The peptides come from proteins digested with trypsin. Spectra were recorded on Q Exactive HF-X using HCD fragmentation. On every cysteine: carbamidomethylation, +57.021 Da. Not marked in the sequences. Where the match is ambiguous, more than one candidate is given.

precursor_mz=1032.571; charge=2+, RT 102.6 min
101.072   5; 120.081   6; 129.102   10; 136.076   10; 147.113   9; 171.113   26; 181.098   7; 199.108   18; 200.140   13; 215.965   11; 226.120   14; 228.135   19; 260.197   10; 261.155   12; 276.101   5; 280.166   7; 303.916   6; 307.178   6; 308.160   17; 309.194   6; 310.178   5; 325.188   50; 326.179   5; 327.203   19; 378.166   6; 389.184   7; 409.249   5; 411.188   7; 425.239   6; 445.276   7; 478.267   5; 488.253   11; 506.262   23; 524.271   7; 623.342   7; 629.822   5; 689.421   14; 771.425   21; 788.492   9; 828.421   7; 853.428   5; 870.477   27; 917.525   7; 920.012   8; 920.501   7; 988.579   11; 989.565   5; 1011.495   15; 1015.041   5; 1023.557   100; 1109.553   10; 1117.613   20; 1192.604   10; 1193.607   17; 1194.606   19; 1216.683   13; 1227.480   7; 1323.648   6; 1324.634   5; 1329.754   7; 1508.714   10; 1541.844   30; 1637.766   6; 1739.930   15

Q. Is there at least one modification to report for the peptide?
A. No.

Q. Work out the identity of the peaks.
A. 147.113 y1 +K | 260.197 y2 +L | 689.421 y7 | 788.492 y8 +V | 917.525 y9 +E | 988.579 y10 +A | 1117.613 y11 +E | 1216.683 y12 +V | 1329.754 y13 +L | 1541.844 y15 +PD | 771.425 y15^2+ | 1739.930 y17 +PT | 870.477 y17^2+ | 920.012 y18^2+ +V | 226.120 b2 +QP | 325.188 b3 +V | 129.102 y1-H2O | 307.178 b3-H2O | 308.160 b3-NH3 | 506.262 b5-NH3 | 101.072 a1 | 1023.557 precursor-H2O^2+ | 171.113 int. PT-CO | 181.098 int. PT-H2O | 199.108 int. PT | 411.188 int. PTPD | 425.239 int. PDLV | 524.271 int. PTPDL | 623.342 int. PTPDLV

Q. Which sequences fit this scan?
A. QPVPTPDLVEAEVGSTALLK - confident